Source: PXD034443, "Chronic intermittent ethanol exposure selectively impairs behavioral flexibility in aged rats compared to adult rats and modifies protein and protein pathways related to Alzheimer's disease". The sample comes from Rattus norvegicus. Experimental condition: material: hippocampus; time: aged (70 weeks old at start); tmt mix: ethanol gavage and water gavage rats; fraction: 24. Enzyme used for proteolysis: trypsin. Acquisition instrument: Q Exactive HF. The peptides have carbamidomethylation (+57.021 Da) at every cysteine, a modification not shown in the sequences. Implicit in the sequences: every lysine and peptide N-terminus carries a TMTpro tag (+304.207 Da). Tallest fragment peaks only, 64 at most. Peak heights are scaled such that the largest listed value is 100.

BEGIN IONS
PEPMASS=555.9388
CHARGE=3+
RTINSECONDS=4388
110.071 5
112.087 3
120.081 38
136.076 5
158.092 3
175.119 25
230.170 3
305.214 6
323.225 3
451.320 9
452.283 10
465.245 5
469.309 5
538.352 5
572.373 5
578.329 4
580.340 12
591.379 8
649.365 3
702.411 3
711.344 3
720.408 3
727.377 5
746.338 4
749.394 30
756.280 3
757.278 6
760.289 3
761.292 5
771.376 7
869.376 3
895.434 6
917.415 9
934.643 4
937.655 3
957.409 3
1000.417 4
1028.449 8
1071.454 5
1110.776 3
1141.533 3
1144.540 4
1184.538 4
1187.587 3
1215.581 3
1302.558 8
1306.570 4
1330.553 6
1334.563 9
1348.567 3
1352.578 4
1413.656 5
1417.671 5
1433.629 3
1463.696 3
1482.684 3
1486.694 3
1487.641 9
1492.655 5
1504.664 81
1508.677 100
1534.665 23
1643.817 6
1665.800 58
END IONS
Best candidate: CLAMDVQAFER and a sodium ion in place of a proton (+21.982 Da), position not fixed by the fragments 0.90
Protein: cAMP-dependent protein kinase type II-beta regulatory subunit (Prkar2b, P12369); Neutral mass: 1664.795 Da
Fragment ions: Imm-R-NH3 (112.09) | Imm-F (120.08) | y1-NH3 (158.09) | y1 (175.12) | tag ion (305.21) | b1 (465.25) | b2 (578.33) | b3 (649.37) | y6 (749.39) | y7-NH3 (869.38) | b5 (917.42) | y8-NH3 (1000.42) | y9-NH3 (1071.45) | b7 (1144.54) | y10-NH3 (1184.54) | a8 (1187.59) | b8 (1215.58) | prec (1665.80)